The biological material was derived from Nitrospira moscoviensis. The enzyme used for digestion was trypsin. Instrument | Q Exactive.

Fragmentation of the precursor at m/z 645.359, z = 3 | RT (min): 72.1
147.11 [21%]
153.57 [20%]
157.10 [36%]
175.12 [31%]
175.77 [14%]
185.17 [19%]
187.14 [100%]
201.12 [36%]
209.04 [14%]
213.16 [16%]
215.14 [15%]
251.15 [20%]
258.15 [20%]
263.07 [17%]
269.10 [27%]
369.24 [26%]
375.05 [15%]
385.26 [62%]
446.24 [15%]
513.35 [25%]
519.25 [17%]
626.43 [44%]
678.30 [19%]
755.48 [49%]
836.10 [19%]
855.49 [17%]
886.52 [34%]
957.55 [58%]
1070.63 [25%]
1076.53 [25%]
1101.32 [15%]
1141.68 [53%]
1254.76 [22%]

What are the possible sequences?
SPQVMHLALAMELKPLR - 99%

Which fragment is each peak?
175.12  y(1) +R
385.26  y(3) +PL
513.35  y(4) +K
626.43  y(5) +L
755.48  y(6) +E
886.52  y(7) +M
957.55  y(8) +A
1070.63  y(9) +L
1141.68  y(10) +A
1254.76  y(11) +L
369.24  y(6)-H2O(2+)
157.10  a(2)
251.15  internal HL
269.10  internal MH